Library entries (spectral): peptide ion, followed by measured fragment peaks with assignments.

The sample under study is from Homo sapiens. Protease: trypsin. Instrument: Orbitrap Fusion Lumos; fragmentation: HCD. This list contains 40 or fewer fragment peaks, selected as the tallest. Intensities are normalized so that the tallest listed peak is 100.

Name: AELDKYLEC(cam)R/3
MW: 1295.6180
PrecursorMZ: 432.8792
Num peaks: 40
110.071 4
129.102 45
136.076 8 Imm-Y
147.076 4
155.081 20
173.092 63 a2
175.119 8 y1
178.281 5
197.128 4
201.087 30 b2
201.123 6 internal LD-CO
208.953 5
209.092 4
210.950 8
215.139 8
226.119 20
229.118 4 internal LD
244.129 18 internal DK
244.165 9
318.123 5 y2-NH3
335.150 32 y2
357.213 4 internal LDK
407.193 4 internal DKY
426.208 7 y6-NH3++
434.721 26 y6++
446.181 5 y3-H2O
464.192 36 y3
492.234 19 y7++
502.267 5
520.276 12 internal LDKY
539.770 4 y8-H2O++
548.776 24 y8++
577.276 60 y4
604.292 17 y9-H2O++
613.298 13 y9++
631.308 7
690.418 5
740.339 100 y5
868.434 17 y6
983.461 17 y7
Certainty: 99%

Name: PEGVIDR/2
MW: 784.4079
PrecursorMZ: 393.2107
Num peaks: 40
110.071 2
112.087 2 Imm-R-NH3
120.081 6
129.102 8 internal GV-CO
130.086 2
136.075 4
147.113 3
149.023 4
151.028 2
157.097 2 internal GV
157.133 2
158.092 4 y1-NH3
170.060 2
175.119 43 y1
185.128 3
199.107 52 a2
201.123 3 internal ID-CO
227.102 18 b2
229.118 3 internal ID
240.134 2
258.144 2
273.119 9 y2-NH3
284.124 8 b3
286.139 5 internal EGV
290.146 5 y2
355.197 5 a4
376.162 2
383.192 3 b4
384.204 2 prec-H2O++
386.203 6 y3-NH3
403.230 13 y3
502.298 6 y4
531.304 2
542.293 3 y5-NH3
559.319 100 y5
602.339 4
670.351 15 y6-H2O
673.377 5
688.361 93 y6
698.346 3
Certainty: 99%

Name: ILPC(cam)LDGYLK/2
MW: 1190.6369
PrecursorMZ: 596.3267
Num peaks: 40
110.071 1
129.102 3 y1-H2O
130.086 2 y1-NH3
136.076 1 Imm-Y
147.113 7 y1
170.117 2
178.283 3
187.144 4
199.180 35 a2
215.139 1
227.175 11 b2
230.096 4 internal PC(cam)-CO
258.091 8 internal PC(cam)
260.197 3 y2
270.108 2
357.068 2
371.174 3 internal LPC(cam)
384.151 3
480.282 8 y4
483.242 100 y8++
486.202 7 internal PC(cam)LD
539.784 4 y9++
543.225 2 internal PC(cam)LDG
574.283 4
578.316 3
678.292 4
687.366 1
706.287 8 internal PC(cam)LDGY
708.393 14 y6
727.318 2
748.434 2
749.430 5
791.376 2
819.370 5
850.477 4
868.423 21 y7
932.449 2 b8
947.464 2 y8-H2O
965.476 68 y8
977.494 3
Certainty: 99%

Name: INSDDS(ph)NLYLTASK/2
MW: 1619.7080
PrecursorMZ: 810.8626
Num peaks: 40
129.102 18 y1-H2O
147.112 20 y1
178.285 10
183.112 21
200.139 14 a2
202.082 15 internal NS
211.107 24 b2-NH3
228.134 60 b2
234.144 45 y2
305.181 54 y3
315.166 10 b3
406.229 100 y4
519.313 67 y5
545.221 8 b5
614.242 9 b6-H3PO4
648.310 11 y12-H3PO4++
682.377 74 y6
694.229 8
705.329 7 y13-H3PO4++
711.257 11
728.282 8 b7-H3PO4
744.352 8
753.358 8
795.460 23 y7
802.350 9 prec-NH3++
909.502 15 y8
970.381 7
978.523 18 y9-H3PO4
987.404 15
1076.502 16 y9
1093.552 39 y10-H3PO4
1159.461 9
1191.531 16 y10
1208.577 25 y11-H3PO4
1295.609 58 y12-H3PO4
1306.555 16 y11
1375.578 8 y12-H2O
1393.587 51 y12
1409.656 10 y13-H3PO4
1507.629 8 y13
Certainty: 99%